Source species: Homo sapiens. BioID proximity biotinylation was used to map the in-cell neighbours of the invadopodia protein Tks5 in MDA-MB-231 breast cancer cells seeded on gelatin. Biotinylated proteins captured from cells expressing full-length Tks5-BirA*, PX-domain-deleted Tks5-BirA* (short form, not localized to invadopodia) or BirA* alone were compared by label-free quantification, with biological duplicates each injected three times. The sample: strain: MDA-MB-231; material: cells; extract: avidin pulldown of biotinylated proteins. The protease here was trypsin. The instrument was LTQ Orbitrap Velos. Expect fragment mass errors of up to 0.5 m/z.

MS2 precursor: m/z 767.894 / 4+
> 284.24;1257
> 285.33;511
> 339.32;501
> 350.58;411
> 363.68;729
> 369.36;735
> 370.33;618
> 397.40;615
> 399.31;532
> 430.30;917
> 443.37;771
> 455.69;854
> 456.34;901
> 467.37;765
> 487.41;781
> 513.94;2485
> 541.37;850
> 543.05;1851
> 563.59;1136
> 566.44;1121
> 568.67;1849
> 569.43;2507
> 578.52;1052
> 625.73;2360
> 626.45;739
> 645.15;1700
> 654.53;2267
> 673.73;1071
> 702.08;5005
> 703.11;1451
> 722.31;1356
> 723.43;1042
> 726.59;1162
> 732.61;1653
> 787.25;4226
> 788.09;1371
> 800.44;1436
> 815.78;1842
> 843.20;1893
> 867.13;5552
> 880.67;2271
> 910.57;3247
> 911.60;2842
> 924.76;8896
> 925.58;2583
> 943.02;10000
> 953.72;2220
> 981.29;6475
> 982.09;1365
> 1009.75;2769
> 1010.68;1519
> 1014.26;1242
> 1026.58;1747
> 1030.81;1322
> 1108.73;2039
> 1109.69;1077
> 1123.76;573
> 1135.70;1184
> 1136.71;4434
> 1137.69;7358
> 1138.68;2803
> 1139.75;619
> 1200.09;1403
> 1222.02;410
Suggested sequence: (+57.02)-GEWIKPGAIVIDC(+57.02)GINYVPDDKKPNGR
P(correct): 40%
Runners-up: GE(+57.02)WIKPGAIVIDC(+57.02)GINYVPDDKKPNGR [25%]
Same sequence; the site is what is uncertain.
Fragment ions for the first candidate: y6++ (350.58), b3 (430.30), y4 (443.37), y9++ (513.94), y10++ (563.59), y15+++ (578.52), y11++ (645.15), y17+++ or b5-NH3 (654.53), y12++ (702.08), y14++ (787.25), y22+++ (800.44), y23+++ (843.20), y15++ (867.13), y24+++ (880.67), y16++ (924.76), y17++ (981.29), b9 (1009.75), b9 13C (1010.68), y9 (1026.58), y18++ (1030.81), b10 (1108.73), b10 13C (1109.69), y22++ (1200.09)